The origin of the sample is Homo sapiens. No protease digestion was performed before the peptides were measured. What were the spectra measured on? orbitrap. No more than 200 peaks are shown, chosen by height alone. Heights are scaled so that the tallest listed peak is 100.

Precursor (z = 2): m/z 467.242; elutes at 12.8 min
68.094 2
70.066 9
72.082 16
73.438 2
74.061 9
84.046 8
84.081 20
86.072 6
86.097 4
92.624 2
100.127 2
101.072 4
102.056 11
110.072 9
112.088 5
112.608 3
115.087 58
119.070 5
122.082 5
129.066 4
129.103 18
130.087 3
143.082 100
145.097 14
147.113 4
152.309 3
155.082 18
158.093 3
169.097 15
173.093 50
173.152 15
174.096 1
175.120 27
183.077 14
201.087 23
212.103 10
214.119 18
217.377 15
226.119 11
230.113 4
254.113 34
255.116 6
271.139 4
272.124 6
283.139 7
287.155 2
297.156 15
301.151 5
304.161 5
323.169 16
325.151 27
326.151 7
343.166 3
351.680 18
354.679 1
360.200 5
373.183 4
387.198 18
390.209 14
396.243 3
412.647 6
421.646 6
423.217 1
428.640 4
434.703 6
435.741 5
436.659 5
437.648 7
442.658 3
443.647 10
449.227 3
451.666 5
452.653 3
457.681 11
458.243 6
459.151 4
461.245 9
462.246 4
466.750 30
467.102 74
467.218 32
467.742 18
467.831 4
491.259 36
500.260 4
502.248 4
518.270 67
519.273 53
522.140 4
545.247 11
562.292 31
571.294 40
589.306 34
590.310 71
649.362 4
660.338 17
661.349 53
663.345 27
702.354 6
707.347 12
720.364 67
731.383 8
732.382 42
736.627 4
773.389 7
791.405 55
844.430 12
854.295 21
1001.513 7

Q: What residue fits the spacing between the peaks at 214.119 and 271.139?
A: Difference 57.020, in line with glycine (G) (residue mass 57.021).

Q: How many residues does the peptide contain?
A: 10 residues in total.

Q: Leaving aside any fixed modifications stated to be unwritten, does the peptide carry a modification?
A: No reportable modification.

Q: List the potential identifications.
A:
  AAAGTATSQR [99%]

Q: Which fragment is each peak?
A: immonium T 74.06, immonium Q-NH3 84.05, immonium Q 101.07, immonium R-NH3 112.09, a2 115.09, b2 143.08, y1-NH3 158.09, y1 175.12, internal AGT-H2O 212.10, b3 214.12, internal AGT 230.11, b4 271.14, internal AAGT 301.15, y6-H2O^2 323.17, y7-H2O^2 351.68, y3-NH3 373.18, y8-H2O^2 387.20, y3 390.21, y9-NH3^2 423.22, precursor-H2O^2 458.24, y4 491.26, y5 562.29, y6 663.35, y7-H2O 702.35, y7 720.36, y8-H2O 773.39, y8 791.41, y9-H2O 844.43

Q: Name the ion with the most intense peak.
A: m/z 143.082 represents b2, namely the first 2 residues (AA), charge 1+.